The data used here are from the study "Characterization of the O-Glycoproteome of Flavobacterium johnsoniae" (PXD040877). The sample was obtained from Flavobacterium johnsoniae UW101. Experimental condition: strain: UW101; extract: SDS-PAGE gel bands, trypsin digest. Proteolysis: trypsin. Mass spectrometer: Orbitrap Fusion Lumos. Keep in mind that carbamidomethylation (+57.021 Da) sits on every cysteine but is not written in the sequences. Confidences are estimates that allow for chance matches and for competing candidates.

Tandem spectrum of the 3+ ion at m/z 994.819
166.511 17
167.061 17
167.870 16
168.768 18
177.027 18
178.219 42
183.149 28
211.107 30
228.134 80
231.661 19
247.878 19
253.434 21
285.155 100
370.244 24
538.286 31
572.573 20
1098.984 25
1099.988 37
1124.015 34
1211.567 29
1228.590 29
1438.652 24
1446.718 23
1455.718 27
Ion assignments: 538.286 [y4] | 1211.567 [y10] | 1228.590 [y22++] | 228.134 [b2] | 285.155 [b3] | 211.107 [b2-NH3]
Candidate: VQGIEPINGSDAYAIKDGNTTHYYDIK
ID confidence: 60%
Close rivals: something unlisted [40%]
Measured neutral mass: 2981.435 Da